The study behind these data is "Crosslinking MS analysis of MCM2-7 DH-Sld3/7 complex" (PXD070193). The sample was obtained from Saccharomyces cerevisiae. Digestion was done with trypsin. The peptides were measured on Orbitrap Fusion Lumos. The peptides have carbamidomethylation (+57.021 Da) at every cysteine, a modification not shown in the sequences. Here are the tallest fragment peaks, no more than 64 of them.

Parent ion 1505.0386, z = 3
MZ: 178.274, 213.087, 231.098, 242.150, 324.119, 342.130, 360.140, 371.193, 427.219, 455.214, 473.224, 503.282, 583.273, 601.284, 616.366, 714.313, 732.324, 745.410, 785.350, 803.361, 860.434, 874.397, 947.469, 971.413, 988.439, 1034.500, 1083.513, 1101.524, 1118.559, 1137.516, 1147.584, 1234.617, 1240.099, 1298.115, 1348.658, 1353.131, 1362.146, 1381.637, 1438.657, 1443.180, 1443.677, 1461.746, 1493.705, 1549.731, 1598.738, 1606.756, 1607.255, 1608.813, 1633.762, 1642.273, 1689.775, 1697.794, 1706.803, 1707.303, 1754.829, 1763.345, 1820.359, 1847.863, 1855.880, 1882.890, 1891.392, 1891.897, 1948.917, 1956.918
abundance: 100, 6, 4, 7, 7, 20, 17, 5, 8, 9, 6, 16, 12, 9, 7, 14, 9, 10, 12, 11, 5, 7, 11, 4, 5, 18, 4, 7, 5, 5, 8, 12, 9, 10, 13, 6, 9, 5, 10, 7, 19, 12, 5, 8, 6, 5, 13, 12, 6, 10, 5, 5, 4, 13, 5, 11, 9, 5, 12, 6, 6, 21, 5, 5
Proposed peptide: ETELQMAANLQ(+0.98)ANNVYQDNERDQEVFLNSLSSDEINELK (fair, 70%) or ETELQMAANLQAN(+0.98)NVYQDNERDQEVFLNSLSSDEINELK (speculative, 20%)
The peaks do not settle the modification site.
Protein's organism: Saccharomyces cerevisiae
Peak assignments (best match):
- 213.087: b2-H2O
- 231.098: b2
- 242.150: LQ internal
- 342.130: b3-H2O
- 360.140: b3
- 371.193: ELQ internal
- 455.214: b4-H2O
- 473.224: b4
- 503.282: y4
- 583.273: b5-H2O
- 601.284: b5
- 616.366: y5
- 714.313: b6-H2O
- 732.324: b6
- 745.410: y6
- 785.350: b7-H2O
- 803.361: b7
- 860.434: y7
- 874.397: b8
- 947.469: y8
- 971.413: b9-NH3
- 988.439: b9
- 1034.500: y9
- 1083.513: b10-H2O
- 1101.524: b10
- 1118.559: y19^2
- 1147.584: y10
- 1234.617: y11
- 1240.099: y21^2
- 1348.658: y12
- 1353.131: y23-NH3^2
- 1443.180: y24^2
- 1443.677: y24^2+i
- 1461.746: y13
- 1549.731: y26^2
- 1606.756: y27^2
- 1607.255: y27^2+i
- 1608.813: y14
- 1633.762: y28-NH3^2
- 1642.273: y28^2
- 1697.794: y29-H2O^2
- 1706.803: y29^2
- 1707.303: y29^2+i
- 1754.829: y30-NH3^2
- 1763.345: y30^2
- 1820.359: y31^2
- 1855.880: y32^2
- 1882.890: y33-NH3^2
- 1891.392: y33^2
- 1891.897: y33^2+i
- 1956.918: y34^2